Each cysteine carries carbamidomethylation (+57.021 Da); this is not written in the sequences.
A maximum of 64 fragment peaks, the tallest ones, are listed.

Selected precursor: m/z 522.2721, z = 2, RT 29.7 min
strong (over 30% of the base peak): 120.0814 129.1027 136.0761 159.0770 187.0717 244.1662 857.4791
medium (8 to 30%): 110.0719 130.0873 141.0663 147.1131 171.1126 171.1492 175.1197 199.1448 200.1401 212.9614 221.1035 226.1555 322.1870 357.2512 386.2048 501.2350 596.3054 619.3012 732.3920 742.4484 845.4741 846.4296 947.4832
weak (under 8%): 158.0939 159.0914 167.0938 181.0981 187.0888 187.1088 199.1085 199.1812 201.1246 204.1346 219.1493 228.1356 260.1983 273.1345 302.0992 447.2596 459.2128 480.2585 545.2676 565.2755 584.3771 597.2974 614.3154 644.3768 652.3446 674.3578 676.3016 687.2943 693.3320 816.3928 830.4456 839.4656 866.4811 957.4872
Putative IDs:
- DADGTNLLPK (prob. 0.99)
PTMs: none
Formula: C44H74N12O17
Calculated monoisotopic mass: 1042.5295 Da
Error: +0.2 ppm
Backbone bonds with an ion: 6 of 9
Species: Danio rerio
Residues whose order the peaks leave open: D1-A2, G4-T5, N6-L7
Annotation: 159.0770 (a2) | 244.1662 (y2) | 187.0717 (b2) | 857.4791 (y8) | 129.1027 (y1-18) | 147.1131 (y1) | 742.4484 (y7) | 130.0873 (y1-17) | 226.1555 (y2-18) | 357.2512 (y3) | 386.2048 (internal GTNL) | 584.3771 (y5) | 839.4656 (y8-18) | 687.2943 (b7) | 302.0992 (b3)

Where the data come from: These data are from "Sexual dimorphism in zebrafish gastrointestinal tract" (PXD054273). Sample organism: Danio rerio. Label-free proteomics of the zebrafish gastrointestinal tract to identify proteins underlying sexual dimorphism in digestion, absorption and drug metabolism. Conditions of this sample: material: gastrointestinal tract. Digestion of the proteins employed trypsin. These are HCD spectra acquired on Q Exactive HF.